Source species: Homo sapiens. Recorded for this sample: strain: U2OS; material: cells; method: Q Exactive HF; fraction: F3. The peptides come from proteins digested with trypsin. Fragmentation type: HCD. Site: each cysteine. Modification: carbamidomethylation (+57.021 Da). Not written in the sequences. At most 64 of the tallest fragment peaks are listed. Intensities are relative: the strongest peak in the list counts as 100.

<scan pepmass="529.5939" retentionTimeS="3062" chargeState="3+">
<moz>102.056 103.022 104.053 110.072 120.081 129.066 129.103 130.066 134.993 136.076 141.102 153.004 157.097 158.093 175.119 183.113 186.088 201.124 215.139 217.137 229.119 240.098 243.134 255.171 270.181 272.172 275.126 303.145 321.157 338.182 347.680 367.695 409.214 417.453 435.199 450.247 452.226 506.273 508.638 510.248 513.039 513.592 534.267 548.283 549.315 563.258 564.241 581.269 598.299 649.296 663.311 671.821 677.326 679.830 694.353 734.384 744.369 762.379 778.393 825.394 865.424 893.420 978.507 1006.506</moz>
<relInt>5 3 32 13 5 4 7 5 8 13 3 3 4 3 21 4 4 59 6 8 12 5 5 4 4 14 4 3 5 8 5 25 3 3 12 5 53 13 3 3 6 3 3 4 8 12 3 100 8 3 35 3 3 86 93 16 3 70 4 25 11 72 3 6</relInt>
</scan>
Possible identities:
- DLYRDVMLENYR: 0.55
- N[Deamidated]LYRDVMLENYR: 0.35
More than one peptide fits the precursor and some of the fragments.
Measured neutral mass: 1585.760 Da
Annotated peaks, taking the likeliest candidate: 102.056: imm(E), 104.053: imm(M), 136.076: imm(Y), 158.093: y1-NH3, 175.119: y1, 201.124: a2, 215.139: int LE-CO, 229.119: b2, 243.134: int LE, 321.157: y2-NH3, 338.182: y2, 347.680: y5^2+, 435.199: y3-NH3, 452.226: y3, 534.267: int YRDV, 548.283: b4, 563.258: y4-H2O, 564.241: y4-NH3, 581.269: y4, 598.299: y9^2+, 663.311: b5, 677.326: y5-NH3, 679.830: y10^2+, 694.353: y5, 734.384: a6, 744.369: b6-H2O, 762.379: b6, 825.394: y6, 865.424: a7, 893.420: b7, 978.507: a8, 1006.506: b8